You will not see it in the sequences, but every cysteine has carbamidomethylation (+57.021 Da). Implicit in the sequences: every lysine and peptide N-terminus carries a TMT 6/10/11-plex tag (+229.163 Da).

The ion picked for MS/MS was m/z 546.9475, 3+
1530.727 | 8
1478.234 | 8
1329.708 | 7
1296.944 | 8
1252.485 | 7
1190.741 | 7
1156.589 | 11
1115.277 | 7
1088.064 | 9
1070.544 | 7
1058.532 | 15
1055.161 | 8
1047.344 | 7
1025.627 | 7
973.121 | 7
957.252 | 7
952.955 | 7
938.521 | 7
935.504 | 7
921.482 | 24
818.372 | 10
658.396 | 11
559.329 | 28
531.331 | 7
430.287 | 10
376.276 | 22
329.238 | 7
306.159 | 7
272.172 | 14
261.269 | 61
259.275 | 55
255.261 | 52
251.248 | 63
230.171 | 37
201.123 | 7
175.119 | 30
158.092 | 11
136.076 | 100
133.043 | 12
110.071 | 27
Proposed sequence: VTEVYSNQNAER (confidence 0.99)
Formula: C66[13C]4H112N19[15N]O25; Monoisotopic mass: 1637.8212 Da; Precursor mass error: -0.3 ppm; Bonds covered: 6 of 11; From protein: Translation initiation factor 4E (MGAL_10B077300, A0A8B6BYL3); Residues: 452-463; Observed mass: 1637.821 Da; Residues the ladder does not order: S6-E11
Interpreted peaks:
ion	m/z
immonium Y	136.076
y1-NH3	158.092
y1	175.119
whole tag	230.171
b1	329.238
b2	430.287
a3	531.331
b3	559.329
b4	658.396
y7	818.372

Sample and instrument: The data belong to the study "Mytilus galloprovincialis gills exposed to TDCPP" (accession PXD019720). Sample origin: Mytilus galloprovincialis. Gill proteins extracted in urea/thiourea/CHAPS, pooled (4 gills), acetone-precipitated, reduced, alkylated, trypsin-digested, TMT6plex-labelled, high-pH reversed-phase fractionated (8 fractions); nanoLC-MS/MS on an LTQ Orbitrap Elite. Recorded for this sample: run type: fraction series; material: gills; mixed conditions: control, solvent control (acetone) and TDCPP 10 µg/L at 7 and 28 days; extract: high pH reversed-phase peptide fraction; fraction: fraction 2. Proteins were subjected to digestion with trypsin. For these measurements the instrument was LTQ Orbitrap Elite.